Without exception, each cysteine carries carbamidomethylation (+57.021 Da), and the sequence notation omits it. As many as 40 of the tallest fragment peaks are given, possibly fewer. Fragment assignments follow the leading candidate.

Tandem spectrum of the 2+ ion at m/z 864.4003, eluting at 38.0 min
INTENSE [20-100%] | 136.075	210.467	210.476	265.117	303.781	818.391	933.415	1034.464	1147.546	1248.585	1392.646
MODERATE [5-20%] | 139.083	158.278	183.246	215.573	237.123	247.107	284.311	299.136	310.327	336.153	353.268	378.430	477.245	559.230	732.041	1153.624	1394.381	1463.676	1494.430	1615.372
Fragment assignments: 818.391 = y7, 933.415 = y8 +D, 1034.464 = y9 +T, 1147.546 = y10 +L, 1248.585 = y11 +T, 1392.646 = y13 +GS, 1463.676 = y14 +A, 265.117 = b2 +YT, 336.153 = b3 +A, 247.107 = b2-H2O, 237.123 = a2, 136.075 = imm(Y)
Proposed peptide: YTAGSTLTDNALNCAR, 90%
Modified residues: only the fixed ones | Formula: C70H114N22O27S | Matched intensity: 55% | Specificity: one end was not made by the enzyme | Stretches of unproven order: Y1-T2, G4-S5, N10-R16

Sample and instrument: The biological material was derived from Actinia fragacea. Proteolysis: trypsin. Instrument: Q Exactive HF (fragmentation by HCD).